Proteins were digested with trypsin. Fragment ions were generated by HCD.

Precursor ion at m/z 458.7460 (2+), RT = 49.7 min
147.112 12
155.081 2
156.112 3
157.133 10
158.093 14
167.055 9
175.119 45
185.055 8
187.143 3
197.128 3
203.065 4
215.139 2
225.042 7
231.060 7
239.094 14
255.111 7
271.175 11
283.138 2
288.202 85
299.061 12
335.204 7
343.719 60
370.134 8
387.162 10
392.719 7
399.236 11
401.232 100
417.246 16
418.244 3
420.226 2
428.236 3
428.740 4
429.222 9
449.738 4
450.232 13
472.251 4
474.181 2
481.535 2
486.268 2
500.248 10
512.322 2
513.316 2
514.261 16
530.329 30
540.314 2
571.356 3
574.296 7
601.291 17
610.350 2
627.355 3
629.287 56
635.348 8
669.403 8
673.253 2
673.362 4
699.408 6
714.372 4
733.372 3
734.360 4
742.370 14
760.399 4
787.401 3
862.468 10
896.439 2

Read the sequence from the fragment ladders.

For the precursor at m/z 458.7460 in charge state 2+, the neutral mass is 915.477 Da.

y ions read from the C-terminal end; the starting point is water plus a proton (19.018):
y1 175.119: +156.101 = R
y2 288.202: +113.083 = L/I
y3 417.246: +129.044 = E
y4 530.329: +113.083 = L/I
Interval from the last y ion to the full peptide (MH+): 386.16 = an unread stretch

For the b series, read from the N-terminus and start from a proton (1.007):
b2 231.060: +230.053 = a mass that would fit D + D
b3 387.162: +156.102 = R
b4 500.248: +113.086 = L/I
b5 629.287: +129.039 = E
b6 742.370: +113.083 = L/I
Difference between MH+ less water and the last b ion: 156.10 = R

Result: <230.053>RLELR, incomplete where a mass is shown. L stands for leucine or isoleucine, which have the same mass.

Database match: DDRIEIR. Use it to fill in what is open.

230.053: DD, 230.054 by calculation
The whole peptide comes to 915.477 Da, against 915.477 measured.

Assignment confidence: near certain, 99%
Matched peaks: y1-NH3 158.093 | y1 175.119 | a2 203.065 | b2 231.060 | y2-NH3 271.175 | y2 288.202 | y5-NH3^2 335.204 | y5^2 343.719 | b3-NH3 370.134 | b3 387.162 | y6-NH3^2 392.719 | y3-H2O 399.236 | y6^2 401.232 | y3 417.246 | parent-H2O^2 449.738 | parent-NH3^2 450.232 | a4 472.251 | b4 500.248 | y4-H2O 512.322 | int. DRIE 514.261 | y4 530.329 | a5 601.291 | b5 629.287 | y5-NH3 669.403 | b6 742.370